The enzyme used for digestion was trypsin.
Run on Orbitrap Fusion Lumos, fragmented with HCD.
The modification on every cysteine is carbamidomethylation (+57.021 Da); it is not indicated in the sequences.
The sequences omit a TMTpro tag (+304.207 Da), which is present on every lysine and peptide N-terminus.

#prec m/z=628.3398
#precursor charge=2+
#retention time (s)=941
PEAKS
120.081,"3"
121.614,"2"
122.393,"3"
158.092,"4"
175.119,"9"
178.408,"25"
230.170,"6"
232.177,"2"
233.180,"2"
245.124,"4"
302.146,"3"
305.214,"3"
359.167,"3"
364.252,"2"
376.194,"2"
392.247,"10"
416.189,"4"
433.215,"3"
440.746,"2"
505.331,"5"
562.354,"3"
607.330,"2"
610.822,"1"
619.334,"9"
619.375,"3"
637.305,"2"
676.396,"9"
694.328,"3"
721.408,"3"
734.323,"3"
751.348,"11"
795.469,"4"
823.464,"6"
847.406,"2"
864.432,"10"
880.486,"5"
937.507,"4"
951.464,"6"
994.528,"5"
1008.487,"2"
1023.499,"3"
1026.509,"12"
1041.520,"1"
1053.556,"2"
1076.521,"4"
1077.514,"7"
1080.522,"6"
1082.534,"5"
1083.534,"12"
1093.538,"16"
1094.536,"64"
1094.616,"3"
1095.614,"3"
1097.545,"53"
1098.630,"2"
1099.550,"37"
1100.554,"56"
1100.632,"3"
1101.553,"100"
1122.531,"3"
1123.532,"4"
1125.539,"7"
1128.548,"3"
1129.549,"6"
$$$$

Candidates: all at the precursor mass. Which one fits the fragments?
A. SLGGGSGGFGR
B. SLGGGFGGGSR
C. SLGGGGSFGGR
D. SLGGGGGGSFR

B
b and y ions matched in the spectrum: 10 for A, 16 for B, 10 for C and 10 for D.

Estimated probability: 0.99
Labelled peaks: {"y9": 751.348, "y10": 864.432, "b1": 392.247, "b5": 676.396, "y1": 175.119, "precursor-H2O²⁺": 619.334, "b6": 823.464, "b9": 994.528, "b7": 880.486, "b2": 505.331, "y5-NH3": 416.189, "a6": 795.469, "b8": 937.507, "y2-NH3": 245.124, "y1-NH3": 158.092, "imm(F)": 120.081, "y3-NH3": 302.146, "cleaved tag": 305.214, "b4": 619.375, "y8": 694.328, "y4-NH3": 359.167, "y5": 433.215, "y9-NH3": 734.323, "b3": 562.354, "y4": 376.194, "a1": 364.252, "y7": 637.305, "y10-NH3": 847.406}